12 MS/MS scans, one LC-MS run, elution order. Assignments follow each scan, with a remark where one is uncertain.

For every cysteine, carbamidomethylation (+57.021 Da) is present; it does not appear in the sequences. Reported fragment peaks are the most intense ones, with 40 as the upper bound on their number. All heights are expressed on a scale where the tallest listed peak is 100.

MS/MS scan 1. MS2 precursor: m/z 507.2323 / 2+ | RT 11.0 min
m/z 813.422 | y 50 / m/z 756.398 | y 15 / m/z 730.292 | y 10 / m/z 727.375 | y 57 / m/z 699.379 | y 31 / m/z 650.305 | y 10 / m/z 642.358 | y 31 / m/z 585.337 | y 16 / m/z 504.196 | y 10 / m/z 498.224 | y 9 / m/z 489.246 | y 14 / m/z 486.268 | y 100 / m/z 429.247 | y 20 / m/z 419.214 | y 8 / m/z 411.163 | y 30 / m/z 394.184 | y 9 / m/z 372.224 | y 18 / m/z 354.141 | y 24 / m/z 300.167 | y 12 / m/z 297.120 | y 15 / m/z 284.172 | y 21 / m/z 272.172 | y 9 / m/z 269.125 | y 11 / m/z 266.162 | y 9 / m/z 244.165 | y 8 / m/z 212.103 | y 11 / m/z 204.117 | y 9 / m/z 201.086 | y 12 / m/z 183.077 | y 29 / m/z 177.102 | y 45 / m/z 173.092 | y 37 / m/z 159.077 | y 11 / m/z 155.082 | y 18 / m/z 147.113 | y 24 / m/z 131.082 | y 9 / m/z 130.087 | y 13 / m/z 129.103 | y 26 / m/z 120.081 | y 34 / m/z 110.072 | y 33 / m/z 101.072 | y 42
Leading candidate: PEHHNDHK
Assignment confidence: fair
Precursor neutral mass: 1012.450 Da
Identified fragments:
m/z 110.07: imm H
m/z 129.10: y1-H2O+
m/z 130.09: y1-NH3+
m/z 147.11: y1+
m/z 266.16: y2-H2O+
m/z 284.17: y2+
m/z 394.18: y6++
m/z 498.22: p-H2O++
m/z 650.31: y5+
m/z 730.29: b6+

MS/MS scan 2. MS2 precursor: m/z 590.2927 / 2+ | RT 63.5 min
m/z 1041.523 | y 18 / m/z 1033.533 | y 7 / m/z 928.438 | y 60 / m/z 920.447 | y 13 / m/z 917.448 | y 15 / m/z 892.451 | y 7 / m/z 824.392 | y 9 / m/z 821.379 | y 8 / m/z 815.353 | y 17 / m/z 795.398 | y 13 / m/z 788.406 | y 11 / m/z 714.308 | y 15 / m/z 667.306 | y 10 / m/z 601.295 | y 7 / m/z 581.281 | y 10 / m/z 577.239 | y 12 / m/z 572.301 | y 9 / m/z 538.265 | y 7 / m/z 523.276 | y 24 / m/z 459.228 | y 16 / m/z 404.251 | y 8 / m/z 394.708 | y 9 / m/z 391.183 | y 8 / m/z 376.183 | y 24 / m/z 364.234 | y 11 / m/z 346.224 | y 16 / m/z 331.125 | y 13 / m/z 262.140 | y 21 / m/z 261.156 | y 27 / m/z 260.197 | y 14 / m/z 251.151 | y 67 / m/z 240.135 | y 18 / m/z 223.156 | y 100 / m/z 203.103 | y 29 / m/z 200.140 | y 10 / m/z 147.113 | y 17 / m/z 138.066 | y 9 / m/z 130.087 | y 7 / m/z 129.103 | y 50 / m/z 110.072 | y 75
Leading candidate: INQGW[Trp->Kynurenin]LDSSR
Assignment confidence: speculative
Could also be: HVYCKACLK isolated at M+1 (speculative)
More than one sequence is compatible with the scan.
Precursor neutral mass: 1178.571 Da
Identified fragments, assuming the first:
m/z 200.14: a2+
m/z 581.28: p-H2O++
m/z 824.39: y7+

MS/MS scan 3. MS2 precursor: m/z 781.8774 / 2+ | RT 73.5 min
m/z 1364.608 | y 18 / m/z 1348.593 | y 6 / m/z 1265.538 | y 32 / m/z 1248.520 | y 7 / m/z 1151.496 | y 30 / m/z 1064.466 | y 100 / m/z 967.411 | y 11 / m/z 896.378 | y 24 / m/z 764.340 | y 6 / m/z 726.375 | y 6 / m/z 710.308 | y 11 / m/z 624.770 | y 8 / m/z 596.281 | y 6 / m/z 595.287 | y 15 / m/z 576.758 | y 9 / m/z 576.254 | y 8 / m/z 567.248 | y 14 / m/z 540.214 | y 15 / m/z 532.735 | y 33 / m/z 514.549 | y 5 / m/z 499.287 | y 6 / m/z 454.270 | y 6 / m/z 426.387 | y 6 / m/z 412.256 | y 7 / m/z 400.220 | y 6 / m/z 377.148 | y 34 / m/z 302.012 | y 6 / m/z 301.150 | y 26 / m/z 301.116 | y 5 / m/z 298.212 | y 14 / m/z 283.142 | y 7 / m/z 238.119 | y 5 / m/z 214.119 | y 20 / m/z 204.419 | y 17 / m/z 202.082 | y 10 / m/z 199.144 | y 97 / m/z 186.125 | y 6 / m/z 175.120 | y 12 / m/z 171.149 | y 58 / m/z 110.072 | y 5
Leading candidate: VVVNSPAN[Deamidated]ADYQER
Assignment confidence: good
Modified residues: deamidation on N8; Protein match: Isoform 2 of LIM domain-binding protein 3 (LDB3, O75112-2); Precursor neutral mass: 1561.740 Da
Identified fragments:
m/z 171.15: a2+
m/z 175.12: y1+
m/z 186.13: internal VN-CO
m/z 199.14: b2+
m/z 202.08: internal NS
m/z 214.12: internal VN
m/z 283.14: internal VNS-H2O
m/z 298.21: b3+
m/z 301.15: internal VNS
m/z 400.22: internal VVNS
m/z 412.26: b4+
m/z 499.29: b5+
m/z 532.74: y9++
m/z 567.25: y10-H2O++
m/z 576.25: y10++
m/z 576.76: y10++ 13C
m/z 595.29: y4+
m/z 710.31: y5+
m/z 896.38: y7+
m/z 967.41: y8+
m/z 1064.47: y9+
m/z 1151.50: y10+
m/z 1248.52: y11-NH3+
m/z 1265.54: y11+
m/z 1364.61: y12+

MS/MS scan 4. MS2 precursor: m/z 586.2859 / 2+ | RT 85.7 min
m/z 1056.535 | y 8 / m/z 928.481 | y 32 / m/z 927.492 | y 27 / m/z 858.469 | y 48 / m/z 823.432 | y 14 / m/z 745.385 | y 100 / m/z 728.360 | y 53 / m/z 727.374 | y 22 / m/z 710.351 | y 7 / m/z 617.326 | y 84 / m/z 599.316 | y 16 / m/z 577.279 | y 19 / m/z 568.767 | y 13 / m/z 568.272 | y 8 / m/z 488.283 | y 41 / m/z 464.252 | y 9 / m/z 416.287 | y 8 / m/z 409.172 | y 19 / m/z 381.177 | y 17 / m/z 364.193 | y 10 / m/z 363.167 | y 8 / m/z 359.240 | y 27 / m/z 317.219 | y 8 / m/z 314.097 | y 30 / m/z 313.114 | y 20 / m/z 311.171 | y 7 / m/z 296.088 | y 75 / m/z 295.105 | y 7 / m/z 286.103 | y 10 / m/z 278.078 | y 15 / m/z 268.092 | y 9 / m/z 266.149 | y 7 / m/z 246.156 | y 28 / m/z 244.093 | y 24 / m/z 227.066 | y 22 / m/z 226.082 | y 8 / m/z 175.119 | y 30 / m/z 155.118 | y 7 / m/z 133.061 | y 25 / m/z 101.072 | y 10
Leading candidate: not identified
Precursor neutral mass: 1170.557 Da

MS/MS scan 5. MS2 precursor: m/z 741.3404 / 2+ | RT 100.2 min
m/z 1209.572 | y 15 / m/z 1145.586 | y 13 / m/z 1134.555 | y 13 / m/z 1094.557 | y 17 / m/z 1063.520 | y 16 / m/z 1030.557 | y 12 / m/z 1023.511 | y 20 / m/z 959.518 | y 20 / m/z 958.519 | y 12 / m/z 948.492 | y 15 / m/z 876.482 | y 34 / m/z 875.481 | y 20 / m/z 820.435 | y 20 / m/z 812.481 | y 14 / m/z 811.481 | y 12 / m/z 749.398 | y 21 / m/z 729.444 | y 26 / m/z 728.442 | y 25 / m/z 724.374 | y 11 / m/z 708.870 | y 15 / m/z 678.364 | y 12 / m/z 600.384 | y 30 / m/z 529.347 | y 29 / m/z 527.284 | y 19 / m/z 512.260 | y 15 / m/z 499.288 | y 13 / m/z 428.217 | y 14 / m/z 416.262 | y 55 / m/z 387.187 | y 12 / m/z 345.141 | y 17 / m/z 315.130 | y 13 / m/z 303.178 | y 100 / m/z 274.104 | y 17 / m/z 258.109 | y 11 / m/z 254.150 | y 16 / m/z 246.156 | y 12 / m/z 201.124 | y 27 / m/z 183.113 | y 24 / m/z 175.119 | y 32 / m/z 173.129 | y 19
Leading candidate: AEM[Oxidation]ADQASAW[Oxidation]LTR
Assignment confidence: speculative
Precursor neutral mass: 1480.666 Da
Identified fragments:
m/z 175.12: y1+
m/z 749.40: y6+
m/z 820.44: y7+
m/z 948.49: y8+
m/z 1063.52: y9+
m/z 1134.56: y10+

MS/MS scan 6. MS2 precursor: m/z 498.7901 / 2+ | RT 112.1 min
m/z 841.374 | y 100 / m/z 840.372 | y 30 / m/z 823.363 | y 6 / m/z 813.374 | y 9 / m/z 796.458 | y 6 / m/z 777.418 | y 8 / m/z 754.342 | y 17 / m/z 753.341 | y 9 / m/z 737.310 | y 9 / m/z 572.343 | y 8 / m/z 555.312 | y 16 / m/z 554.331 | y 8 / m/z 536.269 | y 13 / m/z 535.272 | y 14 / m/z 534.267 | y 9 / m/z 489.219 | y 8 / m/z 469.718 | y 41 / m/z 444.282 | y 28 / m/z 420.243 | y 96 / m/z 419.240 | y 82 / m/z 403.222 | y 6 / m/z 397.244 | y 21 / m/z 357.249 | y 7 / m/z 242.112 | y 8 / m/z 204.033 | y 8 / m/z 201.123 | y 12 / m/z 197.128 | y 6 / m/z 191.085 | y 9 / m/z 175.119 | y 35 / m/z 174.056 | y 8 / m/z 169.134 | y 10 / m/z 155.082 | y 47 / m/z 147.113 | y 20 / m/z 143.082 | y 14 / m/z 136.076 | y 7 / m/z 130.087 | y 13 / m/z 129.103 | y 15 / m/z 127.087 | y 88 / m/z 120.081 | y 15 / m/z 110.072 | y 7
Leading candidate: D[Dehydrated]LTIQPSLK
Assignment confidence: speculative
Could also be: DLT[Dehydrated]IQPSLK (speculative)
The doubt is over which residue is modified.
Precursor neutral mass: 995.566 Da
Identified fragments, assuming the first:
m/z 129.10: y1-H2O+
m/z 130.09: y1-NH3+
m/z 147.11: y1+
m/z 444.28: y4+
m/z 536.27: b5-NH3+
m/z 554.33: y5-H2O+
m/z 555.31: y5-NH3+
m/z 572.34: y5+

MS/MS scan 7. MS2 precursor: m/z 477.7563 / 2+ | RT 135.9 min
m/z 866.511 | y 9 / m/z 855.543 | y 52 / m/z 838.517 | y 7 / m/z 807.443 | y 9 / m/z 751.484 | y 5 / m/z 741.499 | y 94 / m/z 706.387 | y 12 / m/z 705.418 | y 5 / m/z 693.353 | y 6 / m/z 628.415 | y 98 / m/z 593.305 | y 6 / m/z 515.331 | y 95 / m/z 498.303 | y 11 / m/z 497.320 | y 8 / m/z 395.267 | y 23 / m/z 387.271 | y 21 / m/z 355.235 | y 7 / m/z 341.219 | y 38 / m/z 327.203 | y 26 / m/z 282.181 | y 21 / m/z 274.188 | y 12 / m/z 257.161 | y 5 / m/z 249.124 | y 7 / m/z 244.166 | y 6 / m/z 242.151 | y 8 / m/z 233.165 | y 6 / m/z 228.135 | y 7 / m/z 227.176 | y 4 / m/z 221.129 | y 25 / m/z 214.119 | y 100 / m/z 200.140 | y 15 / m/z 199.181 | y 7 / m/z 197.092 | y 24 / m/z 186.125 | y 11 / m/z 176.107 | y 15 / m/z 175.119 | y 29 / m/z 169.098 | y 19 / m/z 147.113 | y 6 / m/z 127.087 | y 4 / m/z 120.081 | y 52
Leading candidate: FTLDHPPK
Assignment confidence: good
Modified residues: none; Protein match: NADH-cytochrome b5 reductase 1 (CYB5R1, Q9UHQ9); Precursor neutral mass: 953.498 Da; Peptide ends: one end was not made by the enzyme
Identified fragments:
m/z 120.08: imm F
m/z 147.11: y1+
m/z 221.13: a2+
m/z 244.17: y2+
m/z 249.12: b2+
m/z 341.22: y3+
m/z 593.31: y5+
m/z 706.39: y6+
m/z 807.44: y7+

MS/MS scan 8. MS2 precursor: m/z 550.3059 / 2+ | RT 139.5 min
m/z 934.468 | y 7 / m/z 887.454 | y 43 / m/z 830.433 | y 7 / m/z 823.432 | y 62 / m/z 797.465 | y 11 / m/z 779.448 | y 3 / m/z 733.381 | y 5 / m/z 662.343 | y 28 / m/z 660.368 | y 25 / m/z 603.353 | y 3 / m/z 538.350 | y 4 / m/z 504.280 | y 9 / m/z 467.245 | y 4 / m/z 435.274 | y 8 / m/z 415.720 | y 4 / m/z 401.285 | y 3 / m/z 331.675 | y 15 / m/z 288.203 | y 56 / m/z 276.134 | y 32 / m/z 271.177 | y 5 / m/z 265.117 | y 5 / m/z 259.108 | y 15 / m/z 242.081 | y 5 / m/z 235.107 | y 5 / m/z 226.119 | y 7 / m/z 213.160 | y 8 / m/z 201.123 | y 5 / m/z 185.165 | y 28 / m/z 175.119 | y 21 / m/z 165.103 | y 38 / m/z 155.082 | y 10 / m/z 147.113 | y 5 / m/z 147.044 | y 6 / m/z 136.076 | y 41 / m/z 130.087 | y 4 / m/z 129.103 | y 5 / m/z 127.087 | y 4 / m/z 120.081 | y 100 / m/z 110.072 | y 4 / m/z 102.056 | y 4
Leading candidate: LVGPAPWGFR
Assignment confidence: firm
Modified residues: none; Protein match: PDZ and LIM domain protein 5 (PDLIM5, Q96HC4); Precursor neutral mass: 1098.597 Da; Peptide ends: one end was not made by the enzyme
Identified fragments:
m/z 120.08: imm F
m/z 175.12: y1+
m/z 185.17: a2+
m/z 213.16: b2+
m/z 226.12: internal GPA
m/z 331.68: y5++
m/z 415.72: y7++
m/z 662.34: y5+
m/z 733.38: y6+
m/z 830.43: y7+
m/z 887.45: y8+

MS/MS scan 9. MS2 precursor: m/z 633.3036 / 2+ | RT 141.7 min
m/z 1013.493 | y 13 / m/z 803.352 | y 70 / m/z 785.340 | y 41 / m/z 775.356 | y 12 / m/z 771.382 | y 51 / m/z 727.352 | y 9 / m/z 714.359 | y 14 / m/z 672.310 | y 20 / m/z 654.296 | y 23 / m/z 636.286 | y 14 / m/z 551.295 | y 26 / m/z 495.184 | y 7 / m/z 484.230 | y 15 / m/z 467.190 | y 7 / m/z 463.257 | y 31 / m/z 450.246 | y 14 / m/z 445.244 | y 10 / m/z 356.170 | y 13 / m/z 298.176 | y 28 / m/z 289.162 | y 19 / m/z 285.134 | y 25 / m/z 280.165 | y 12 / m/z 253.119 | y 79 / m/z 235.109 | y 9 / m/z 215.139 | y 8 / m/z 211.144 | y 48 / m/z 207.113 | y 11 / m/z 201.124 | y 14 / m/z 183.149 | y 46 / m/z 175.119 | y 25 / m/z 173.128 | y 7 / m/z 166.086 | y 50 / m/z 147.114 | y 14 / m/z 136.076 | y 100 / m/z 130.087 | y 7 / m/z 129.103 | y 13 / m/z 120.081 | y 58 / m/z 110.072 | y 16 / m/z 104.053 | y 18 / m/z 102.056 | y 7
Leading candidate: FHAGASTMPLSF
Assignment confidence: firm
Modified residues: none; Protein match: Myomesin-1 (MYOM1, P52179); Precursor neutral mass: 1264.593 Da; Peptide ends: one end was not made by the enzyme
Identified fragments:
m/z 104.05: imm M
m/z 110.07: imm H
m/z 120.08: imm F
m/z 166.09: y1+
m/z 173.13: internal LS-CO
m/z 183.15: internal PL-CO
m/z 201.12: internal LS
m/z 211.14: internal PL
m/z 235.11: y2-H2O+
m/z 253.12: y2+
m/z 280.17: internal PLS-H2O
m/z 285.13: b2+
m/z 298.18: internal PLS
m/z 356.17: b3+
m/z 445.24: y4-H2O+
m/z 463.26: y4+
m/z 484.23: b5+
m/z 654.30: b7-H2O+
m/z 672.31: b7+
m/z 775.36: a8+
m/z 785.34: b8-H2O+
m/z 803.35: b8+
m/z 1013.49: b10+

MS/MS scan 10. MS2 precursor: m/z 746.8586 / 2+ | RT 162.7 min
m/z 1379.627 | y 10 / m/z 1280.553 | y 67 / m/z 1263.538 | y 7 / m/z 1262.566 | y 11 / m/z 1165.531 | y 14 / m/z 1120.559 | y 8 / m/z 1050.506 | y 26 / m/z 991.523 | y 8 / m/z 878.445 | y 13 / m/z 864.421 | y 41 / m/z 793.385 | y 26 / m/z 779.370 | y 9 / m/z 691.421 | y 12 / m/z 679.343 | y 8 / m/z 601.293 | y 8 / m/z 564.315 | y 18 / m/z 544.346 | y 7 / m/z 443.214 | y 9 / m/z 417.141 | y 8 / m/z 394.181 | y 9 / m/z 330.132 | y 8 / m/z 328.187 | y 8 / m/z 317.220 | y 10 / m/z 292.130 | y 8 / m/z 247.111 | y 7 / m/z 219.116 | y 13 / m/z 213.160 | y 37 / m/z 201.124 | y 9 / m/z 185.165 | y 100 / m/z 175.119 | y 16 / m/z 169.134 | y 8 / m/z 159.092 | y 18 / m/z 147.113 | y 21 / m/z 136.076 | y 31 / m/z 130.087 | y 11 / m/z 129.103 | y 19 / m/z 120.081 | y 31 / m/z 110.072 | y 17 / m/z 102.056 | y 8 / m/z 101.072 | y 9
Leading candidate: IVDDWANDGW[Trp->Kynurenin]GLK
Assignment confidence: good
Modified residues: oxidation to kynurenine on W10; Protein match: Calnexin (CANX, P27824); Precursor neutral mass: 1491.703 Da
Identified fragments:
m/z 129.10: y1-H2O+
m/z 130.09: y1-NH3+
m/z 147.11: y1+
m/z 159.09: imm W
m/z 185.17: a2+
m/z 213.16: b2+
m/z 317.22: y3+
m/z 328.19: b3+
m/z 330.13: internal VDD
m/z 417.14: internal DDW
m/z 443.21: b4+
m/z 564.32: y5+
m/z 679.34: y6+
m/z 793.39: y7+
m/z 864.42: y8+
m/z 1050.51: y9+
m/z 1165.53: y10+
m/z 1263.54: y11-NH3+
m/z 1280.55: y11+
m/z 1379.63: y12+

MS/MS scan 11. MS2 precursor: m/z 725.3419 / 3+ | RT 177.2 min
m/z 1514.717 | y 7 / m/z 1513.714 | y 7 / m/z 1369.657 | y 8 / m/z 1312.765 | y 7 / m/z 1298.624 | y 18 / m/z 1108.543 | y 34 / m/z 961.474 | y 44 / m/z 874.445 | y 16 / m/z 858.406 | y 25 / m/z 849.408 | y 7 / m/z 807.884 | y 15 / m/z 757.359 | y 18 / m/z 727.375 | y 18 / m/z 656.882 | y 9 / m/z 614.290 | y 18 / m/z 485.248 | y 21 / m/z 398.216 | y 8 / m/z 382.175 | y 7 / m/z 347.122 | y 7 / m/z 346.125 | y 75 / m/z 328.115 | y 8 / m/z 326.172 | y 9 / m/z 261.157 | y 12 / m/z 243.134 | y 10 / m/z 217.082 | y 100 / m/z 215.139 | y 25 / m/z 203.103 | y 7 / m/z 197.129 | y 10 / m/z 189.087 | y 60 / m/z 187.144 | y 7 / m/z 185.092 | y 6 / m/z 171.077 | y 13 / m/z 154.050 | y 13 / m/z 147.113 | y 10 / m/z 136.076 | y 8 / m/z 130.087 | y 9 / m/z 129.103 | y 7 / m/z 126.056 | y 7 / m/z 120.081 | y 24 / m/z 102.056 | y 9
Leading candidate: SEEITTGSAW[Trp->Kynurenin]FSFLESHNK
Assignment confidence: good
Modified residues: oxidation to kynurenine on W10; Protein match: Astrocytic phosphoprotein PEA-15 (PEA15, Q15121); Precursor neutral mass: 2173.004 Da
Identified fragments:
m/z 102.06: imm E
m/z 120.08: imm F
m/z 129.10: y1-H2O+
m/z 130.09: y1-NH3+
m/z 147.11: y1+
m/z 185.09: internal TT-H2O
m/z 187.14: internal IT-CO
m/z 189.09: a2+
m/z 197.13: internal IT-H2O
m/z 203.10: internal TT
m/z 215.14: internal IT
m/z 217.08: b2+
m/z 243.13: internal EI
m/z 261.16: y2+
m/z 328.12: b3-H2O+
m/z 346.13: b3+
m/z 382.18: internal FSF
m/z 398.22: y3+
m/z 485.25: y4+
m/z 614.29: y5+
m/z 727.38: y6+
m/z 757.36: y13++
m/z 807.88: y14++
m/z 849.41: y15-H2O++
m/z 858.41: y15++
m/z 874.45: y7+
m/z 961.47: y8+
m/z 1108.54: y9+
m/z 1298.62: y10+
m/z 1369.66: y11+
m/z 1513.71: y13+
m/z 1514.72: y13+ 13C

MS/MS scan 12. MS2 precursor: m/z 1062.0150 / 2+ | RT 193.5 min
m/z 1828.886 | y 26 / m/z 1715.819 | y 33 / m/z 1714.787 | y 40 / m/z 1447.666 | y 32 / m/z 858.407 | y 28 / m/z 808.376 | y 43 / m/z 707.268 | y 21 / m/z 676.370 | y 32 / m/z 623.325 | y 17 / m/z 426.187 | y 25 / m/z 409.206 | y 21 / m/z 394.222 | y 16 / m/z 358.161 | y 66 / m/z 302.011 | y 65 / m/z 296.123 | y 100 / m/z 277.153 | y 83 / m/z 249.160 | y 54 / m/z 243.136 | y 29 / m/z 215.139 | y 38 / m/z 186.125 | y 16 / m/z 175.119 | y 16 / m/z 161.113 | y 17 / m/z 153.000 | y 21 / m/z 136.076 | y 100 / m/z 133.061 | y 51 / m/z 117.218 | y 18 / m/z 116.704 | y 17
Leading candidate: IEDMAM[Oxidation]LTFLHEPAVLYN
Assignment confidence: fair
Could also be: IEDM[Oxidation]AMLTFLHEPAVLYN (speculative)
The doubt is over which residue is modified.
Protein match: Myosin-7 (MYH7, P12883); Precursor neutral mass: 2122.015 Da
Identified fragments, assuming the first:
m/z 133.06: y1+
m/z 136.08: imm Y
m/z 215.14: a2+
m/z 243.14: b2+
m/z 249.16: internal LY-CO
m/z 277.15: internal LY
m/z 296.12: y2+
m/z 358.16: b3+
m/z 409.21: y3+
m/z 676.37: y6+
m/z 707.27: b6+
m/z 808.38: b14++
m/z 1447.67: b12+
m/z 1714.79: b15+

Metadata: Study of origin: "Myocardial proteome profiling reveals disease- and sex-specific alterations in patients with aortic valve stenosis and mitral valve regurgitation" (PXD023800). The sample analysed here came from Homo sapiens. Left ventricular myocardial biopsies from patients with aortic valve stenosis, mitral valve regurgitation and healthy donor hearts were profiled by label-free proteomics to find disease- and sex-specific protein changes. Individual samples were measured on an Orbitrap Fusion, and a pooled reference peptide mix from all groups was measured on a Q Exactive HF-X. Experimental condition: run type: pooled QC; method: Q Exactive HF-X, label-free data-dependent acquisition, unfractionated. The peptides come from proteins digested with trypsin. Precursors were fragmented using HCD.